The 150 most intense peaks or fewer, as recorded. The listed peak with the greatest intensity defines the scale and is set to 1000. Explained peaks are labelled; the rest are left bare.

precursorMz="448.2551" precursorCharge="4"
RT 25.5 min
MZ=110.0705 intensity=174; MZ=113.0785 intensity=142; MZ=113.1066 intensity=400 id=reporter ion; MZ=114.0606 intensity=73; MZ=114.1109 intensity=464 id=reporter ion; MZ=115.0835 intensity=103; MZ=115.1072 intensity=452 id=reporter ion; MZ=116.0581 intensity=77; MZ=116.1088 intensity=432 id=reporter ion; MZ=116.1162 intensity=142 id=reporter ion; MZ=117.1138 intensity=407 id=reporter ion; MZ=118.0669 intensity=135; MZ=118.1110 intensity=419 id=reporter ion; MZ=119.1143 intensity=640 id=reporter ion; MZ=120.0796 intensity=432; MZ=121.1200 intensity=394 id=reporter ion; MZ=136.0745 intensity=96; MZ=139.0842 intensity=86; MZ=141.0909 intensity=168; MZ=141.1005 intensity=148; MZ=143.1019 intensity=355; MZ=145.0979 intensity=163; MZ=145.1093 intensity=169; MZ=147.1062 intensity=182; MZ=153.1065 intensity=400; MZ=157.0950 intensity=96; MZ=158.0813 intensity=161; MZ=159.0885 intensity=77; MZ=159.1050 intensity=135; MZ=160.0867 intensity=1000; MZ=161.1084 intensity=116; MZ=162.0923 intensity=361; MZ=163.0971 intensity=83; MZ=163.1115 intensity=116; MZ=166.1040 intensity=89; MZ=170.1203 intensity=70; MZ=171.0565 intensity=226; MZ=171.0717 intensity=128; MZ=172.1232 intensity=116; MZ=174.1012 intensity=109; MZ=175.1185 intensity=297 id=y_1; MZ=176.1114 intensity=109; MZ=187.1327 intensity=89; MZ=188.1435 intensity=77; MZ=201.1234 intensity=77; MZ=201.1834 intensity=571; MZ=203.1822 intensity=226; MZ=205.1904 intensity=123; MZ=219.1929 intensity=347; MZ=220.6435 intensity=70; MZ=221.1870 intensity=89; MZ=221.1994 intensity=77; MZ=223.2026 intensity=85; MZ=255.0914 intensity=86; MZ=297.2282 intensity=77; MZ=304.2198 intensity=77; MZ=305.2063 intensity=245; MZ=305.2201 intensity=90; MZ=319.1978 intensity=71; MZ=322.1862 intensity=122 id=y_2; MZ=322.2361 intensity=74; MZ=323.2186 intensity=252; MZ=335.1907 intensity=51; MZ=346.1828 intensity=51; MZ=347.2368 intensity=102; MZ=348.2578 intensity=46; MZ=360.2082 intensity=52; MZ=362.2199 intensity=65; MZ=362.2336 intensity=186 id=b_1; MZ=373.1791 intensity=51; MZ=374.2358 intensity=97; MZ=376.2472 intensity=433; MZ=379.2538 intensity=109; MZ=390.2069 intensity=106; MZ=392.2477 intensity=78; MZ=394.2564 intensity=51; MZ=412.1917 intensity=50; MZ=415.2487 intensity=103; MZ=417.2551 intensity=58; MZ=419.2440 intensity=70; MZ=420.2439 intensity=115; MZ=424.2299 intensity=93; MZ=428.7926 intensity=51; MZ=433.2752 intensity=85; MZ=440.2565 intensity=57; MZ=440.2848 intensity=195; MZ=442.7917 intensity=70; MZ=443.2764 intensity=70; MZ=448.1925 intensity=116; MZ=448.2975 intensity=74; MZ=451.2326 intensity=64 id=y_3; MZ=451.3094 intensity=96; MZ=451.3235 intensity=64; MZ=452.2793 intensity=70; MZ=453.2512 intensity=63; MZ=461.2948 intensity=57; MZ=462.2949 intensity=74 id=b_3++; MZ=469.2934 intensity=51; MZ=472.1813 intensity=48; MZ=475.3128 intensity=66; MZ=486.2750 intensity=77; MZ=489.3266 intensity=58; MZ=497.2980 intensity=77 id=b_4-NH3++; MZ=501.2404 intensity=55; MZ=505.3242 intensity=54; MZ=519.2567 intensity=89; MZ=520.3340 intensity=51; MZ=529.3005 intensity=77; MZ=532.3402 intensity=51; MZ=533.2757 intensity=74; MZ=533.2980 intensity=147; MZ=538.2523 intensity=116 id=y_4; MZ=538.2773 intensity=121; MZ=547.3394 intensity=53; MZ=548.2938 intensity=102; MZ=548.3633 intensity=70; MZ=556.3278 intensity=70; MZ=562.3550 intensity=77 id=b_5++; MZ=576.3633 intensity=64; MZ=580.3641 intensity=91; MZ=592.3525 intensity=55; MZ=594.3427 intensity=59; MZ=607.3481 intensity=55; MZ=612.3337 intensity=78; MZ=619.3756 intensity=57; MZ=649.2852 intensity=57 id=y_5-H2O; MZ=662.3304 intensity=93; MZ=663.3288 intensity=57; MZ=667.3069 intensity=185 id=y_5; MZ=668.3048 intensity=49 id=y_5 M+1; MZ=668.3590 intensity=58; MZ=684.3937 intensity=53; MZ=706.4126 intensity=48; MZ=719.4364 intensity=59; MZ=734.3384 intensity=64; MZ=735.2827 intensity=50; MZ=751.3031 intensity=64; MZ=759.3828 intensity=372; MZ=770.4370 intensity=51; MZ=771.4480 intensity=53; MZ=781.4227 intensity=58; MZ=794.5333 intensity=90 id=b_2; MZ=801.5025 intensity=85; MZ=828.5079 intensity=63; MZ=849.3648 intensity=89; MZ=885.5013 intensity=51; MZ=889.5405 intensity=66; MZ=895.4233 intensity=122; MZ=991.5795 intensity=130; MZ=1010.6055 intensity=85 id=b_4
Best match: (+304.21)-GK(+304.21)ESLESEFR
Reliability: probable
Not ruled out: none close
Monoisotopic mass: 1788.9831 Da | Explained intensity: 26% | Bonds covered: 9 of 9 | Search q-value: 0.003 | Neutral mass: 1788.991 Da | Residues whose order the peaks leave open: none

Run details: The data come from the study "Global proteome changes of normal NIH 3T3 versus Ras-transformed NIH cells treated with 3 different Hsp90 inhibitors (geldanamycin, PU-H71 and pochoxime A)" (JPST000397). The sample under study is from Mus musculus. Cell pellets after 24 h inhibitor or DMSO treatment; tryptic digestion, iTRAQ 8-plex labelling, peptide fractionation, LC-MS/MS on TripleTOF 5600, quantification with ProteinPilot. Sample details: material: cultured fibroblast cells; time: 24 h treatment; medium: DMEM with 10% fetal bovine serum; mixed in run: normal NIH-3T3 and Ras-transformed NIH-3T3 cells treated with vehicle (DMSO), geldanamycin, PU-H71 or pochoxime A. Protein cleavage by trypsin. Analysis was carried out on TripleTOF 5600.